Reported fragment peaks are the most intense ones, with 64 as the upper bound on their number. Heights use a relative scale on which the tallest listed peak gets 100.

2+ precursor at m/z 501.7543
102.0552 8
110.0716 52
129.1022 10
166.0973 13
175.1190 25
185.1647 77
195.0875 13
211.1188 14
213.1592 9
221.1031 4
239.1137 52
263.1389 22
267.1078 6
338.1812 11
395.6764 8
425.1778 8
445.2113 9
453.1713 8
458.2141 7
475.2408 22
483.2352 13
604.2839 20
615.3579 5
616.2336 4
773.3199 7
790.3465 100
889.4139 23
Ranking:
* IVGEEHYR | 99%
Theoretical neutral mass: 1001.4930 Da
Error: +1.0 ppm
Matched intensity: 81%
Bonds covered: 6 of 7
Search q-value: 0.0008
Source protein: ATP synthase subunit beta (atpD, Q31KS4)
Location: 369-376
Observed mass: 1001.494 Da
Assigned peaks:
175.1190  y1
338.1812  y2
475.2408  y3
604.2839  y4
790.3465  y6
395.6764  y6²⁺
889.4139  y7
445.2113  y7²⁺
213.1592  b2
458.2141  y3-NH3
773.3199  y6-NH3
185.1647  a2
239.1137  EH-CO internal
267.1078  EH internal
453.1713  GEEH internal
102.0552  imm E
110.0716  imm H

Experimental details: Organism: Synechococcus elongatus PCC 7942 = FACHB-805. The proteins underwent trypsin digestion. The instrument in this experiment was Q Exactive.